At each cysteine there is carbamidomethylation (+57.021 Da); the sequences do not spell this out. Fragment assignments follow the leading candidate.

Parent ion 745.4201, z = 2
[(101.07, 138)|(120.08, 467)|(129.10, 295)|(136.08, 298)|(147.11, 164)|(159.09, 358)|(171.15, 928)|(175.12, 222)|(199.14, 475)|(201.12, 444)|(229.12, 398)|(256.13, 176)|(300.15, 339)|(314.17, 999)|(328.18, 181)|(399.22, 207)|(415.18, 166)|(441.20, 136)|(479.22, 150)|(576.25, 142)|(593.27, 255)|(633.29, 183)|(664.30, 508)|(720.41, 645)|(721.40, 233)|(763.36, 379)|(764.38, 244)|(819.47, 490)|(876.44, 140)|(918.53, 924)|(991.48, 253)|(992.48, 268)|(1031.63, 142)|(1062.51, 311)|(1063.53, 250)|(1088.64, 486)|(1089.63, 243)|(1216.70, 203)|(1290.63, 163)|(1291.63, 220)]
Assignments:
m/z 175.12: y1
m/z 720.41: y6
m/z 819.47: y7
m/z 918.53: y8
m/z 1031.63: y9
m/z 1088.64: y10
m/z 1216.70: y12
m/z 256.13: b3-H2O
m/z 441.20: b6-H2O
m/z 120.08: immonium F
Sequences that fit:
1) SSVGAGIVVPTSLFR (prob. 99%)
Modified residues: none
Theoretical neutral mass: 1488.8300 Da
Explained intensity: 29%
Neutral mass: 1488.826 Da
Order taken from the database: S1-V3, G4-A5, P10-F14

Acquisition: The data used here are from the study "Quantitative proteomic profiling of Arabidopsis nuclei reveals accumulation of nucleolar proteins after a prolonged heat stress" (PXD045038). In terms of species, the sample is from Arabidopsis thaliana. Conditions of this sample: strain: Col-0; material: seedling nuclei; time: 15-day-old seedlings; medium: MS medium with 1% sucrose; extract: nuclear protein extract. Proteolysis was carried out with trypsin. The mass spectrometer used for acquisition was Q Exactive Plus.